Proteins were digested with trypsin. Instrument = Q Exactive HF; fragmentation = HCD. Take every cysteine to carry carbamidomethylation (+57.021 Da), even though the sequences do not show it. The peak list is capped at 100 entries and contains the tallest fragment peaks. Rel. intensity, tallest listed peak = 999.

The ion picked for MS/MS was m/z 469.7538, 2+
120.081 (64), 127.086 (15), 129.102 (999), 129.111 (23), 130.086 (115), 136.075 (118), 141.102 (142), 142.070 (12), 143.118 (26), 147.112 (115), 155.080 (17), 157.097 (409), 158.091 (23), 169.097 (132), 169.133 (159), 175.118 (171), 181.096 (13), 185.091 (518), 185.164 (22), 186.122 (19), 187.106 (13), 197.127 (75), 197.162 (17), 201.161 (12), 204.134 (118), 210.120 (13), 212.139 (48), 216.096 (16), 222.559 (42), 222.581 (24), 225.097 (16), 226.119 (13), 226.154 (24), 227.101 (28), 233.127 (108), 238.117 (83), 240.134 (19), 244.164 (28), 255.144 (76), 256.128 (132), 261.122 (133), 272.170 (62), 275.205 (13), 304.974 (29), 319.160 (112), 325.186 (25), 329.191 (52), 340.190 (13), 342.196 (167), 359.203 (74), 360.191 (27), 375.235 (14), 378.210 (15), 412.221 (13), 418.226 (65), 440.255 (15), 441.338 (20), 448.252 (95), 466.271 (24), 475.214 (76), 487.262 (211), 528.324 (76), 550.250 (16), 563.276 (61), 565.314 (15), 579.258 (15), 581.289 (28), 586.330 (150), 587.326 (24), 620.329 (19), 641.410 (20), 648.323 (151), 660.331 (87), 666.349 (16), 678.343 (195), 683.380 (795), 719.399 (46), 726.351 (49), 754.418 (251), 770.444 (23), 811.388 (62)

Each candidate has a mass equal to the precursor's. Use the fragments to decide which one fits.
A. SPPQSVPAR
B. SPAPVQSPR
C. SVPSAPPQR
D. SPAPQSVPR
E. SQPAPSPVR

Pick B, SPAPVQSPR. Matches (b and y ions) = 4 for A, 10 for B, 2 for C, 8 for D and 2 for E.

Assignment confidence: very strong, 99%
Marked peaks: 175.12: y1; 272.17: y2; 359.20: y3; 487.26: y4; 586.33: y5; 683.38: y6; 342.20: y6++; 754.42: y7; 185.09: b2; 256.13: b3; 158.09: y1-NH3; 255.14: y2-NH3; 666.35: y6-NH3; 238.12: b3-H2O; 563.28: b6-NH3; 157.10: a2; 141.10: int(PA-CO); 169.10: int(PA); 169.13: int(PV-CO); 197.13: int(PV); 216.10: int(QS); 325.19: int(PVQ); 412.22: int(PVQS); 129.11: imm(R)